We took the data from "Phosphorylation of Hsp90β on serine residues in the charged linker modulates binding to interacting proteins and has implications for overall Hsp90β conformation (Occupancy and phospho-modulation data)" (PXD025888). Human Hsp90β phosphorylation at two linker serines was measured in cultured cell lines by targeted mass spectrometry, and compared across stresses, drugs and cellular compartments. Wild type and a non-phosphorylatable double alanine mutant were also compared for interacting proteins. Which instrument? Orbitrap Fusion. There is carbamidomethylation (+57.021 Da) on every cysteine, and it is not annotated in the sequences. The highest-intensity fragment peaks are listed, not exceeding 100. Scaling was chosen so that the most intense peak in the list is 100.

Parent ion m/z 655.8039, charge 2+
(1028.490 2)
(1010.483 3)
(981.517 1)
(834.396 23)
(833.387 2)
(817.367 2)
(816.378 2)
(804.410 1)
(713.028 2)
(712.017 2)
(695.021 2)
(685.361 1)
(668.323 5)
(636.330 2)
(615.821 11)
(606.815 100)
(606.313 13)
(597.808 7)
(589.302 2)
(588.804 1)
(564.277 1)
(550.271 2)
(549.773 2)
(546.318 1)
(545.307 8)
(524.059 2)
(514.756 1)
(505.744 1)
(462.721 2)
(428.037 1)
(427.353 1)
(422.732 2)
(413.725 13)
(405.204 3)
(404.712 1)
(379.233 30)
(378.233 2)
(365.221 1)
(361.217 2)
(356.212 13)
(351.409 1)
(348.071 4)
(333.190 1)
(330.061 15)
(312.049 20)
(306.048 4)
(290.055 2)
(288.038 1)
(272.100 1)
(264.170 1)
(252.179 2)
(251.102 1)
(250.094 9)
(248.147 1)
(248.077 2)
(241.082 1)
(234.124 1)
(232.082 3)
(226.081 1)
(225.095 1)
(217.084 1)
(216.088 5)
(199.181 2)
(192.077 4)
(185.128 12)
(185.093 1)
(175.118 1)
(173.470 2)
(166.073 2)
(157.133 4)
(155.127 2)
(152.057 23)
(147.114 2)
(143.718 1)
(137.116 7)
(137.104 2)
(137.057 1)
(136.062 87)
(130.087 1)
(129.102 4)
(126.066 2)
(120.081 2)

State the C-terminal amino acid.
The residue is arginine (R).

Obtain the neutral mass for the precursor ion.
From (m/z − 1.00728) × 2 we get 1309.593 Da.

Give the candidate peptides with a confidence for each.
1. LASDDR[Label:13C(6)15N(4)]PS[Phospho]PPR[Label:13C(6)15N(4)] (0.99)

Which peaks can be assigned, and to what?
157.133 [a2] | 185.128 [b2] | 264.170 [y2-H2O] | 356.212 [y6-H3PO4^2+] | 361.217 [y3-H2O] | 379.233 [y3] | 405.204 [y6^2+] | 413.725 [y7-H3PO4^2+] | 462.721 [y7^2+] | 514.756 [b10-H3PO4^2+] | 545.307 [y5-H3PO4] | 546.318 [y5-H3PO4 13C] | 550.271 [y10-H3PO4^2+] | 606.815 [p-H3PO4^2+] | 668.323 [b6] | 834.396 [b8-H3PO4] | 1028.490 [b10-H3PO4]